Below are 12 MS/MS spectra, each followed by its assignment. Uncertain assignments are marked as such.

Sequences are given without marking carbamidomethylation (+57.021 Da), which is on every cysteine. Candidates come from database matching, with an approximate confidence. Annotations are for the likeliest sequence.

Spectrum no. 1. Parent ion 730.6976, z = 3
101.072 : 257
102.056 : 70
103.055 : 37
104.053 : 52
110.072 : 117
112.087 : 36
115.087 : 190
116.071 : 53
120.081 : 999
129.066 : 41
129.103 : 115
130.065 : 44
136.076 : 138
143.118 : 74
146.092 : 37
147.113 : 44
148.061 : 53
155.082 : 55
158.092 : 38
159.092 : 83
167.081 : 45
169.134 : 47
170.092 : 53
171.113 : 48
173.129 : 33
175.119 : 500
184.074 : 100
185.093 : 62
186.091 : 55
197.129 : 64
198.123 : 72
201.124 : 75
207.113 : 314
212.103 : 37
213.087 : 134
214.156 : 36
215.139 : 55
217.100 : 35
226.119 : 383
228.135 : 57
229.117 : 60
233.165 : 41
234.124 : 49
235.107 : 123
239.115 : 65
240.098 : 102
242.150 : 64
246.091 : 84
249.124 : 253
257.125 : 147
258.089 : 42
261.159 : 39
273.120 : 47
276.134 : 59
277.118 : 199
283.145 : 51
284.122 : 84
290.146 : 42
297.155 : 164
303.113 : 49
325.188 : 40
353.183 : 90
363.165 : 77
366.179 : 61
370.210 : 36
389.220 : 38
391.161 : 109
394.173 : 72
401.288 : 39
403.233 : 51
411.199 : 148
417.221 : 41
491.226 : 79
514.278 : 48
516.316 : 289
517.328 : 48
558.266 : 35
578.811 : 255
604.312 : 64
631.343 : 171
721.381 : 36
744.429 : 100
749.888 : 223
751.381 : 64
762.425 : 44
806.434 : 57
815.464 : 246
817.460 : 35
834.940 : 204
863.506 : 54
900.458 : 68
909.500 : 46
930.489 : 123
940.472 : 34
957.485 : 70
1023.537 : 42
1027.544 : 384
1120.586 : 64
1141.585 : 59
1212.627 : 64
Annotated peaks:
imm E	102.06
imm M	104.05
imm R-NH3	112.09
imm F	120.08
y1-NH3+	158.09
y1+	175.12
internal GIG	228.14
a2+	249.12
b2+	277.12
internal NMG	303.11
a3+	363.17
b3+	391.16
y9++	578.81
y12++	721.38
y13++	749.89
y6-NH3+	762.43
y14++	806.43
y15++	834.94
y16++	900.46
y7-NH3+	909.50
y17++	957.49
Putative IDs:
* FENMGIGGLDTEFSTIFRR (confidence 0.90)
Mods: none
Precursor mass error: +6.1 ppm

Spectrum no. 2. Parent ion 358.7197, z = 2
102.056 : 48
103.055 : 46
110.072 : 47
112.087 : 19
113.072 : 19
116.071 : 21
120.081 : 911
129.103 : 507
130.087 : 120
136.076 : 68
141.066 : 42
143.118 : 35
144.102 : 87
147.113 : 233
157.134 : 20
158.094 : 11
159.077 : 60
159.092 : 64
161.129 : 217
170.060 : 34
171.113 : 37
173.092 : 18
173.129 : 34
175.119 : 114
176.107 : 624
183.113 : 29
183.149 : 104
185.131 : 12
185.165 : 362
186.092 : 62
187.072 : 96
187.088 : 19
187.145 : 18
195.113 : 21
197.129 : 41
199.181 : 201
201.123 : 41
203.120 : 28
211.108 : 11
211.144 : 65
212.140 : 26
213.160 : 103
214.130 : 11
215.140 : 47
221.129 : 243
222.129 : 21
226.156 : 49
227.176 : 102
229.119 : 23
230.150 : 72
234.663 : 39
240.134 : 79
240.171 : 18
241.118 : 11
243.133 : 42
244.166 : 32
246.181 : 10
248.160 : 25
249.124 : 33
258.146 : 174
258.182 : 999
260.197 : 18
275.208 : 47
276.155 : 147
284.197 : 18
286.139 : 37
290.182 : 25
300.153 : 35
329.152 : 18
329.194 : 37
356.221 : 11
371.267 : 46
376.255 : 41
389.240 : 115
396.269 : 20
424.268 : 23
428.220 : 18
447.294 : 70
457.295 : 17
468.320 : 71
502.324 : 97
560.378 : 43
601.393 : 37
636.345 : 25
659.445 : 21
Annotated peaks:
y1-H2O+	129.10
y1-NH3+	130.09
y1+	147.11
b2+	173.09
y2-H2O+	230.15
y2+	248.16
y3+	376.26
y4+	447.29
Putative IDs:
* TAPAKTK (confidence 0.75)

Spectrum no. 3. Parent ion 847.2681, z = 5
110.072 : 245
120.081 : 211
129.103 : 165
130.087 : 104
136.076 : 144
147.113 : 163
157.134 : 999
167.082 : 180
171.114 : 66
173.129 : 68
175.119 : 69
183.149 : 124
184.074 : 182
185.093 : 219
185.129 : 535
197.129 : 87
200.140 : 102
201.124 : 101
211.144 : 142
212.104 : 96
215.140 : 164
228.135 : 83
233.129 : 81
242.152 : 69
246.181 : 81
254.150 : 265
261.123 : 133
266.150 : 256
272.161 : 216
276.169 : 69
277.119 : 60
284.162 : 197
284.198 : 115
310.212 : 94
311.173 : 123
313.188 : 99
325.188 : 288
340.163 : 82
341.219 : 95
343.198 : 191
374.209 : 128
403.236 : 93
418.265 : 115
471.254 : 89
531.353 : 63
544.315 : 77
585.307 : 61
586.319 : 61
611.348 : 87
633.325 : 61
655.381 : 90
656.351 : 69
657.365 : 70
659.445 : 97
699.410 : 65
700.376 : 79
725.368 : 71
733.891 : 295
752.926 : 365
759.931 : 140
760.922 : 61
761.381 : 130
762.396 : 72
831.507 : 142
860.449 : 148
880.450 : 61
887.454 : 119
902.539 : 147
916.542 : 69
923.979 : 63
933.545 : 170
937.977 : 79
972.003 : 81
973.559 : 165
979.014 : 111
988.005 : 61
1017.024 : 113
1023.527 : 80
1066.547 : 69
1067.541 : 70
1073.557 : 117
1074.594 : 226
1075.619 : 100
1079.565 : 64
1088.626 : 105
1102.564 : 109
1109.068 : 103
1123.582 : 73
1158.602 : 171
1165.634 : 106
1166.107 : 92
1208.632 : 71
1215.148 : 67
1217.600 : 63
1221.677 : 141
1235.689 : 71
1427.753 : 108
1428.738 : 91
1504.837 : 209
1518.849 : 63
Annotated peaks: no ion series assigned
Putative IDs: not identified

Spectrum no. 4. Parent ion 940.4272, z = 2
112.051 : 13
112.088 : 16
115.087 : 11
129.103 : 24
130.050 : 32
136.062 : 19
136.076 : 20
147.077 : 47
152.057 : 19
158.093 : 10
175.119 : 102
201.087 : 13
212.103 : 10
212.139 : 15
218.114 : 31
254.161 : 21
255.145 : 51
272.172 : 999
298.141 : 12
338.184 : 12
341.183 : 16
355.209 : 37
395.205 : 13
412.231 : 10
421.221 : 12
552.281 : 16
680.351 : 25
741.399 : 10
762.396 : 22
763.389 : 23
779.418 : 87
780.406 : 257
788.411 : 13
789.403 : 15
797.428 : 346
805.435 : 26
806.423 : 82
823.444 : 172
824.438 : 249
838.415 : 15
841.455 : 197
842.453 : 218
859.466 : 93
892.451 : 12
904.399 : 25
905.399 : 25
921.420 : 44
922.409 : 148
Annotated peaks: no ion series assigned
Putative IDs: unassigned

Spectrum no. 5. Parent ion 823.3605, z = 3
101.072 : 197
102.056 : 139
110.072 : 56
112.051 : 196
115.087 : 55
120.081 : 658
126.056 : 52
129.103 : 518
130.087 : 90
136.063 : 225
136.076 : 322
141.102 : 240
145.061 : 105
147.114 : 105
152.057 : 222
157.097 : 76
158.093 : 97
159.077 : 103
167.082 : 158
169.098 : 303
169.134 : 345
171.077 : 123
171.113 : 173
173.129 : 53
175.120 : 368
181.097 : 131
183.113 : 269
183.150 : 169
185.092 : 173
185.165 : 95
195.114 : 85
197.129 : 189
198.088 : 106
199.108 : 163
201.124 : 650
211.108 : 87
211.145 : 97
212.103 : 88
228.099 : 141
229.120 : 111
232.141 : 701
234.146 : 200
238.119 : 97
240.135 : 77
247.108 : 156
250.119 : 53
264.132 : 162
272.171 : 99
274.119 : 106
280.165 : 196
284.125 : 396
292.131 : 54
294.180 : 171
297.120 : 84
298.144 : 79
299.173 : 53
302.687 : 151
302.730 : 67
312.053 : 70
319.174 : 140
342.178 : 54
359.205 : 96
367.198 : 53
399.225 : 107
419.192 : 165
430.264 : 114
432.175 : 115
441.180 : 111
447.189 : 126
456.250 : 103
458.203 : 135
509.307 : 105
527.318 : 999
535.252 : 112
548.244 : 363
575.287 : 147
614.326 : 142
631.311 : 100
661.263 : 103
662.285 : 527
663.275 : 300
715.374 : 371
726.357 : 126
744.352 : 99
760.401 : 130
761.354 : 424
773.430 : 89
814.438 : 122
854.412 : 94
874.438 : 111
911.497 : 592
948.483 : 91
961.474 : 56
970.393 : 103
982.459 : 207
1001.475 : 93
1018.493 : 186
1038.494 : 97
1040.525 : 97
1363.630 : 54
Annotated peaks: no ion series assigned
Putative IDs: no confident match

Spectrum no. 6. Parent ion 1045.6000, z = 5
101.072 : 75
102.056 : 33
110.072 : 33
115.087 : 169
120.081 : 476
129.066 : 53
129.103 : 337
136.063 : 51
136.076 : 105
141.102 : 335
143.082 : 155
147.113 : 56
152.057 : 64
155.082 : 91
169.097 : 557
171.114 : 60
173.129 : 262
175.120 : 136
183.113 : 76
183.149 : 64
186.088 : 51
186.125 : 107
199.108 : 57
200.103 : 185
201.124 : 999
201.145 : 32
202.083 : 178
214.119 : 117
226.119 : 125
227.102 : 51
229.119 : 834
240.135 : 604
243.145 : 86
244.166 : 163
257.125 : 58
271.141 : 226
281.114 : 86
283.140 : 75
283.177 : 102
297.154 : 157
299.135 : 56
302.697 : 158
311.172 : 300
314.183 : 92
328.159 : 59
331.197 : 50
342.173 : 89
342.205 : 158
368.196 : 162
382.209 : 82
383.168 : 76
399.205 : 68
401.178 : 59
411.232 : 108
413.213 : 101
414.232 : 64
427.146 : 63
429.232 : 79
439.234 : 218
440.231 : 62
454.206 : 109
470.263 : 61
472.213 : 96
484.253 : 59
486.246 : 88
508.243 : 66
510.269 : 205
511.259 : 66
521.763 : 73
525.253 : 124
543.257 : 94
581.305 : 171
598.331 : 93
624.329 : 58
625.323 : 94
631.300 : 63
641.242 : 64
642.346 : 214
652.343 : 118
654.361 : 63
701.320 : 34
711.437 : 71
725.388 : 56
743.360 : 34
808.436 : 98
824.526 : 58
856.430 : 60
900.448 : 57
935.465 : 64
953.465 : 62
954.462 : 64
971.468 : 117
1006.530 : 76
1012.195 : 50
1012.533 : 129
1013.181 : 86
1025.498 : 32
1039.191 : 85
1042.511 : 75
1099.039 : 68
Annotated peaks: no ion series assigned
Putative IDs: not identified

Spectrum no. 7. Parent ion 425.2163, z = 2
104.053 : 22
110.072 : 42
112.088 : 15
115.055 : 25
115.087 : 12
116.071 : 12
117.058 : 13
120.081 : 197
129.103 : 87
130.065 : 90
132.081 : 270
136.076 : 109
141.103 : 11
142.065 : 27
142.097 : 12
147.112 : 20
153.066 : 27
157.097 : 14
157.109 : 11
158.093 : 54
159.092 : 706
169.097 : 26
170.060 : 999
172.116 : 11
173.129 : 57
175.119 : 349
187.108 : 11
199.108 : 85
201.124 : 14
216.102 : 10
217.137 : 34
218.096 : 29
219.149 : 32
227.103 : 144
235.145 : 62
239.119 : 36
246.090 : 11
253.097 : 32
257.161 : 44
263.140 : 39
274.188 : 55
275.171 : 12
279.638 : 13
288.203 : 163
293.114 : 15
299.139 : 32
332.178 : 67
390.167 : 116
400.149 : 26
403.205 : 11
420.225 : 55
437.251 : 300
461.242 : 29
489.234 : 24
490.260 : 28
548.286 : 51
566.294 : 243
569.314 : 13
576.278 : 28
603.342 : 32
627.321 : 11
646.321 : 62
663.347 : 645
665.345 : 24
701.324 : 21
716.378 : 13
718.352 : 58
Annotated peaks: no ion series assigned
Putative IDs: no confident match

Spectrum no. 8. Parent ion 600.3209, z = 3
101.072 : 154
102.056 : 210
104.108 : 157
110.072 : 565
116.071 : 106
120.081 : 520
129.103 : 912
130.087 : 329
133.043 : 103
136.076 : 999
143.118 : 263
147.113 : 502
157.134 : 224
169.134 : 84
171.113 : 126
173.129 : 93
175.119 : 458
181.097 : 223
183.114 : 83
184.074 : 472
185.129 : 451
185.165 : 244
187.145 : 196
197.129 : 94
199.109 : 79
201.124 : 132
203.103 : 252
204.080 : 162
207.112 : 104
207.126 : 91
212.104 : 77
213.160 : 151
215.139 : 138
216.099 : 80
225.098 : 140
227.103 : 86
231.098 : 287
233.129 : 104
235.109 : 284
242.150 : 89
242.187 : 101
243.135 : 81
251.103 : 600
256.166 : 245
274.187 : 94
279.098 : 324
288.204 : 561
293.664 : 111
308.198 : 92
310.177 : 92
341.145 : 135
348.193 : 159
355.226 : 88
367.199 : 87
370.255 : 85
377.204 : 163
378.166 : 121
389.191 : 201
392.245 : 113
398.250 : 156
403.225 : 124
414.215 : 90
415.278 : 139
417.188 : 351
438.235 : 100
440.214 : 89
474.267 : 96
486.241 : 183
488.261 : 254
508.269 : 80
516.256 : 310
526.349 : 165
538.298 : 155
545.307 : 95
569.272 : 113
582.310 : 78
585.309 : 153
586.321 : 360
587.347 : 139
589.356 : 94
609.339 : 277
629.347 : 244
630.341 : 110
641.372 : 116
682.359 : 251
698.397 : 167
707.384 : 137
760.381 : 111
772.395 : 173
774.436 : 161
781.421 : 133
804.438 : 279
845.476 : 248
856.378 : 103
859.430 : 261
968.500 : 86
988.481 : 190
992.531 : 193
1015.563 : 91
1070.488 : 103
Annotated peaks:
imm E	102.06
b2-NH3++	120.08
imm Y	136.08
y1+	175.12
internal VAA	242.15
y2+	288.20
a4+	370.26
b4+	398.25
b5+	526.35
y4+	538.30
b11-H2O++	586.32
y5+	609.34
y6+	772.40
y7+	859.43
y8+	988.48
Putative IDs:
* RVAAKNGLESYAYSLR with an M+1 precursor (confidence 0.85)
Mods: none

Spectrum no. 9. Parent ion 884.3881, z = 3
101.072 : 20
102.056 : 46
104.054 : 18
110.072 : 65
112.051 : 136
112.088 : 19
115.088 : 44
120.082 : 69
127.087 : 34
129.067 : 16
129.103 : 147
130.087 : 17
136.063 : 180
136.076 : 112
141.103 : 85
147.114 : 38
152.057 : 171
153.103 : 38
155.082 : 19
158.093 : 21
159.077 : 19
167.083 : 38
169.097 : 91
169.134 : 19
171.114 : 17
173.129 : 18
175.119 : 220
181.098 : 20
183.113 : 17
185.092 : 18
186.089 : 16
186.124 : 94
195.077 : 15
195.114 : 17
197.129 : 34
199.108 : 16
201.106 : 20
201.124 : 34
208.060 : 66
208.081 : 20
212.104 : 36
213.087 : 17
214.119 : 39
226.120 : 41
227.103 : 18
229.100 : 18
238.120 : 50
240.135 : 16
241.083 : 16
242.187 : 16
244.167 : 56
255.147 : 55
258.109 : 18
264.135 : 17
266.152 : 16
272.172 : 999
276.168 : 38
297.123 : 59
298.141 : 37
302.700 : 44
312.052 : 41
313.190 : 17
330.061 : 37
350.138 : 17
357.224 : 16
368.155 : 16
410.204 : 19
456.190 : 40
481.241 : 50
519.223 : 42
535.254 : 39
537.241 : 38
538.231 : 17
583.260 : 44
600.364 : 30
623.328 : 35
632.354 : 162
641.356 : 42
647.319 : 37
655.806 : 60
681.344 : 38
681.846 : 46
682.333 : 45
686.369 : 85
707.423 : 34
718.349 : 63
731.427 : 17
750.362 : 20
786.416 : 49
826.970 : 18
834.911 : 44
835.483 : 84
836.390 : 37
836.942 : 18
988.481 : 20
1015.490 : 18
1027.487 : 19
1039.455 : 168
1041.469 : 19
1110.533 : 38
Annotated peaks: no ion series assigned
Putative IDs: unassigned

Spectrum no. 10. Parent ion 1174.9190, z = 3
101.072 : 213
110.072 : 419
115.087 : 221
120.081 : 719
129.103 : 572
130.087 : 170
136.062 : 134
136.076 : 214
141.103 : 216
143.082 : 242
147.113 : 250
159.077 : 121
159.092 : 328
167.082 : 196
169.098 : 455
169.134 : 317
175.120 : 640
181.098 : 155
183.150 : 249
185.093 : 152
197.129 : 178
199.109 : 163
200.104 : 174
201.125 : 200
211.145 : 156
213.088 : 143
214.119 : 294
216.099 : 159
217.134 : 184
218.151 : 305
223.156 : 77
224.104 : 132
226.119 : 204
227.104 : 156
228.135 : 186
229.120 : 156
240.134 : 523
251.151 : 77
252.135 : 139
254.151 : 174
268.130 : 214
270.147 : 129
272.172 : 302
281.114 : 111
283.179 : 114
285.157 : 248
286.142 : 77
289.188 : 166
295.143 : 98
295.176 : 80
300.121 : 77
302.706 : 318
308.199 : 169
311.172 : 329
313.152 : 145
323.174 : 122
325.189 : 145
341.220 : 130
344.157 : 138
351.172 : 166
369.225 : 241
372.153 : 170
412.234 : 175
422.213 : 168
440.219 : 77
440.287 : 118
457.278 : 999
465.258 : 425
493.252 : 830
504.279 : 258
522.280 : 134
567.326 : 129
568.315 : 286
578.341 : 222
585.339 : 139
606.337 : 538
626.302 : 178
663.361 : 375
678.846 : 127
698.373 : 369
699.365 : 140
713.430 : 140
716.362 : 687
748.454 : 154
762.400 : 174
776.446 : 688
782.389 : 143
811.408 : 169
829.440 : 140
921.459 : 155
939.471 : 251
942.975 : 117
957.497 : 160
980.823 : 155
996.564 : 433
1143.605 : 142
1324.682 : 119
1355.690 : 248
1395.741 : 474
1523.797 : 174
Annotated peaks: no ion series assigned
Putative IDs: unidentified

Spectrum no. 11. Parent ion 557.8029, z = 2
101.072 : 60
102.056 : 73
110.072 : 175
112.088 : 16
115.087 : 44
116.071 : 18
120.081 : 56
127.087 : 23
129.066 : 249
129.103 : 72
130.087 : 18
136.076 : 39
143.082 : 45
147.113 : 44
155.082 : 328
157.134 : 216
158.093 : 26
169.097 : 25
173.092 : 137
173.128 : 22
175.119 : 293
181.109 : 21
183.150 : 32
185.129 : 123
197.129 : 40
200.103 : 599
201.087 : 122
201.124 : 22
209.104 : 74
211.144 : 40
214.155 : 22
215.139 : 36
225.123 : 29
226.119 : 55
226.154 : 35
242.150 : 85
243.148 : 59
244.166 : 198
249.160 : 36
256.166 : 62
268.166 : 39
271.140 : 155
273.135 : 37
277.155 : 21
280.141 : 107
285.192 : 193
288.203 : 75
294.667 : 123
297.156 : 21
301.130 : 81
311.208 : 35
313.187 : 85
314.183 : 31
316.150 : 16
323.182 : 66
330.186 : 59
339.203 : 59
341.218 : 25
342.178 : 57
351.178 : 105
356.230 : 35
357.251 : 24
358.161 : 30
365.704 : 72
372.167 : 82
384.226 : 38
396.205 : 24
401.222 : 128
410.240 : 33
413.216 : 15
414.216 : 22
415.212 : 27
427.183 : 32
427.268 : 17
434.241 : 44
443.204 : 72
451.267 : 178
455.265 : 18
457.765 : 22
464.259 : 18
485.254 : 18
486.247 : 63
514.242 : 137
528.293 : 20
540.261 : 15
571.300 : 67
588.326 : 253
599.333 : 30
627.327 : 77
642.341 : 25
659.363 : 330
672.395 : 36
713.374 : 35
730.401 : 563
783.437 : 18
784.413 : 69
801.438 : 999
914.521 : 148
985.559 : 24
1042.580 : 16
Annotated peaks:
imm E	102.06
y1-H2O+	129.10
y1-NH3+	130.09
y1+	147.11
a2+	173.09
b2+	201.09
y2-H2O+	226.15
y2+	244.17
internal DLS	316.15
y3+	357.25
internal LED	358.16
y7++	401.22
y8++	457.77
y6+	672.40
y7-NH3+	784.41
y7+	801.44
y8+	914.52
Putative IDs:
* AELEDLSLPK (confidence 0.85)
Mods: none
Precursor mass error: -0.5 ppm

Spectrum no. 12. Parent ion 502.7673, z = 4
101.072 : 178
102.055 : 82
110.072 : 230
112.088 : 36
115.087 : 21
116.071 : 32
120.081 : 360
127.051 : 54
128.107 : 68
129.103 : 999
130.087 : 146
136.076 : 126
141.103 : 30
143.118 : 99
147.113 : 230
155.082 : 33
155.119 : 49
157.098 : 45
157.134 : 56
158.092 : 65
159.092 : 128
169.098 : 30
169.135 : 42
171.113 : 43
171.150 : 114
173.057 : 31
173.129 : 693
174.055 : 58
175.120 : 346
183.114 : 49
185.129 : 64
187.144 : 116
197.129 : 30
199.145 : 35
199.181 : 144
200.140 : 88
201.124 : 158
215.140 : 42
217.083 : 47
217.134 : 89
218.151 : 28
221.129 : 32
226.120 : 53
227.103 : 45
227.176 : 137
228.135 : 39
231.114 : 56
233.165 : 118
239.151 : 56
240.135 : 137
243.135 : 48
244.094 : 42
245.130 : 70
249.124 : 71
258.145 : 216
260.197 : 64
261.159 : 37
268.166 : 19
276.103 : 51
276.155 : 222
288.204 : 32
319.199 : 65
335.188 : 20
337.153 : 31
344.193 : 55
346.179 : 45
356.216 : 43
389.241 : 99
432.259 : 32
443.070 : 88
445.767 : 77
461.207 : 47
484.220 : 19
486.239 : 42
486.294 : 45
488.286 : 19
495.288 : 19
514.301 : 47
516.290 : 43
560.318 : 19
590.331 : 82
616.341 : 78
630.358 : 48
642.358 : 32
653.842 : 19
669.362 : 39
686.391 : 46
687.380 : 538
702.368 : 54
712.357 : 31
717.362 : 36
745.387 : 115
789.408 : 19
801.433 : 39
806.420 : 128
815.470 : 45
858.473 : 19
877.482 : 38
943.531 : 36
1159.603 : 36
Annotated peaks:
imm Q	101.07
imm E	102.06
imm F	120.08
y1-H2O+	129.10
y1-NH3+	130.09
y1+	147.11
y2-H2O+	258.15
y2+	276.16
y3+	389.24
b5+	616.34
b6-H2O+	669.36
b6+	687.38
Putative IDs:
* LQQFVAAAGLSENAFALEK with an M+1 precursor (confidence 0.25)
* KYEGQFNIGRLWNQVR (confidence 0.10)

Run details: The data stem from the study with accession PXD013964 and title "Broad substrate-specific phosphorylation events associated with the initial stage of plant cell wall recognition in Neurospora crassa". Sampled organism(s): Neurospora crassa. Proteins were digested with trypsin. Analysis was carried out on Q Exactive.